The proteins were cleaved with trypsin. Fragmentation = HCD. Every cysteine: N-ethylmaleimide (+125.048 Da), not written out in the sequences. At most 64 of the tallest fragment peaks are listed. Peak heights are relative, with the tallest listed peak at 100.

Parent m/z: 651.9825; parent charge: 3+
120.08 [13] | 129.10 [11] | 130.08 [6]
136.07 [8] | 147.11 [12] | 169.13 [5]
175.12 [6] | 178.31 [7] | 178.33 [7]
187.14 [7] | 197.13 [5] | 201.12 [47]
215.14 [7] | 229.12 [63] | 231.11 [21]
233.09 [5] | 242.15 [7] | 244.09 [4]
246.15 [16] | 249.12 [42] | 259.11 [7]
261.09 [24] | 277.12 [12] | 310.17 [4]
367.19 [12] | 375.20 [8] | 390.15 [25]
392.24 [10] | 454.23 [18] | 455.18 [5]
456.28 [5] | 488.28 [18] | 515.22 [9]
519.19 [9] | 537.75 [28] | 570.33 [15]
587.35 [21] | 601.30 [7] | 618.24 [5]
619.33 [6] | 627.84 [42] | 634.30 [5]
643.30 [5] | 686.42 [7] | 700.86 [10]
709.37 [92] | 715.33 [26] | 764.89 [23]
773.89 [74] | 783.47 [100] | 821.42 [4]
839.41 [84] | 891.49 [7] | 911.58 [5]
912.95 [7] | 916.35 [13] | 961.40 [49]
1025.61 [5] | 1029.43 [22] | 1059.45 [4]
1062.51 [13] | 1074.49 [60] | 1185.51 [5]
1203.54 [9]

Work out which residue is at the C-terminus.
R, that is, arginine.

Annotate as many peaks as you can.
immonium F 120.08; immonium Y 136.07; int(PV-CO) 169.13; y1+ 175.12; int(PV) 197.13; int(ME-CO) 233.09; y2+ 246.15; a2+ 249.12; b2-H2O+ 259.11; int(ME) 261.09; b2+ 277.12; y3+ 375.20; b3-H2O+ 390.15; y7++ 392.24; y8++ 456.28; y4+ 488.28; b4-H2O+ 519.19; y10++ 570.33; y5+ 587.35; y11-NH3++ 619.33; y11++ 627.84; y6+ 686.42; y12-NH3++ 700.86; y12++ 709.37; y13-H2O++ 764.89; y13++ 773.89; y7+ 783.47; y14++ 839.41; y15++ 912.95; y9+ 1025.61

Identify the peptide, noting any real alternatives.
#1 EFMEYDNNKPVVLEAR, 99%

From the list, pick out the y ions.
y1, y2, y3, y4, y5, y6, y7, y8, y9, y10, y11, y12, y13, y14 and y15.

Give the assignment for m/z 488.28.
The signal at m/z 488.28 is annotated y4+: the last 4 residues (LEAR), charge 1+.